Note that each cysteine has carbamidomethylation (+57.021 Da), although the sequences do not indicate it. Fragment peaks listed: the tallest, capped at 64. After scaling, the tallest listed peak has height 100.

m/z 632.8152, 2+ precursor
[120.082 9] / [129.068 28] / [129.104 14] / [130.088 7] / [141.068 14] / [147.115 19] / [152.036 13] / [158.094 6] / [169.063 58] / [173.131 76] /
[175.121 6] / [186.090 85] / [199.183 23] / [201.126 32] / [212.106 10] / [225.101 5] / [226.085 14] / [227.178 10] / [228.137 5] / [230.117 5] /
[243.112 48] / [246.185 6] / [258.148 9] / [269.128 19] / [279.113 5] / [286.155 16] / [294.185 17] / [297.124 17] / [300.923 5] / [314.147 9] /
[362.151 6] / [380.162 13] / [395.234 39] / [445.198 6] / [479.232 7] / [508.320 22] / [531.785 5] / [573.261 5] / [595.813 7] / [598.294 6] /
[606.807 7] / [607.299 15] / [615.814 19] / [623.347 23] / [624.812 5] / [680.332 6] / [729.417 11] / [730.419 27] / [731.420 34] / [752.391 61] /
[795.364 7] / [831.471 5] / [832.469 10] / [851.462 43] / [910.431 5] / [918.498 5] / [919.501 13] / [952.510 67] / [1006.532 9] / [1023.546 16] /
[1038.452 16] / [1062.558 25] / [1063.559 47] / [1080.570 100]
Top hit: LLNEN(deam)GFDDVK - more likely than not
Observed mass: 1263.616 Da
Fragment matches:
120.08  imm F
129.10  y1-H2O
130.09  y1-NH3
147.12  y1
199.18  a2
227.18  b2
246.19  y2
680.33  y6
795.36  y7
1038.45  y9

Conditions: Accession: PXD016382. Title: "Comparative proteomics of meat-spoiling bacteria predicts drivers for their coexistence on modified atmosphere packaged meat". Experimental condition: material: bacterial cells; medium: meat simulation medium; time: exponential growth phase. Digested with trypsin. The spectra come from Q Exactive HF-X, and fragmentation was by HCD.